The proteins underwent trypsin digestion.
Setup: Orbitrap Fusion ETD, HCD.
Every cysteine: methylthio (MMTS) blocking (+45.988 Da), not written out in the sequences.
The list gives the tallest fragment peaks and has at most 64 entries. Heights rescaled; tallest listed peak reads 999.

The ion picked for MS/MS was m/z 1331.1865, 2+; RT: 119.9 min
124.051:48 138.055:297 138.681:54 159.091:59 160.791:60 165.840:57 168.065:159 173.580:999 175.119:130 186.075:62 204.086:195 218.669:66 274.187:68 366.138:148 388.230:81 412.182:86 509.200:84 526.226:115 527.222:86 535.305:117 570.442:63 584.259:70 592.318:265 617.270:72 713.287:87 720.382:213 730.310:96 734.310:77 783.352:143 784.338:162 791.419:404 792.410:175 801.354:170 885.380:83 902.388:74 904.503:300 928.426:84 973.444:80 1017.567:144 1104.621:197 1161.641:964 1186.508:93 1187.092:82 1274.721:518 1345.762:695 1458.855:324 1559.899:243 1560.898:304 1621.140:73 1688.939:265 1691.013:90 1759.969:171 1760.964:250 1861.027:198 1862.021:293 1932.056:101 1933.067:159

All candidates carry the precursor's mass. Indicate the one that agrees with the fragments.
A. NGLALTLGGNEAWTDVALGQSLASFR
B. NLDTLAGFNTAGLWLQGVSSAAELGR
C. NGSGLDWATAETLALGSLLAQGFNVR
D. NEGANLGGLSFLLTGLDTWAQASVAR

C, sequence NGSGLDWATAETLALGSLLAQGFNVR.

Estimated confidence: firm
Annotation:
175.119 y1
274.187 y2
388.230 y3
535.305 y4
592.318 y5
720.382 y6
791.419 y7
904.503 y8
1017.567 y9
1104.621 y10
1161.641 y11
1274.721 y12
1345.762 y13
1458.855 y14
1559.899 y15
1688.939 y16
1759.969 y17
1861.027 y18
1932.056 y19
730.310 b7
801.354 b8
902.388 b9
973.444 b10
412.182 b5-NH3
526.226 b6-H2O
713.287 b7-NH3
783.352 b8-H2O
784.338 b8-NH3
885.380 b9-NH3
1186.508 b12-NH3
159.091 immonium W
1560.898 y15 M+1
1760.964 y17 M+1
1862.021 y18 M+1
1933.067 y19 M+1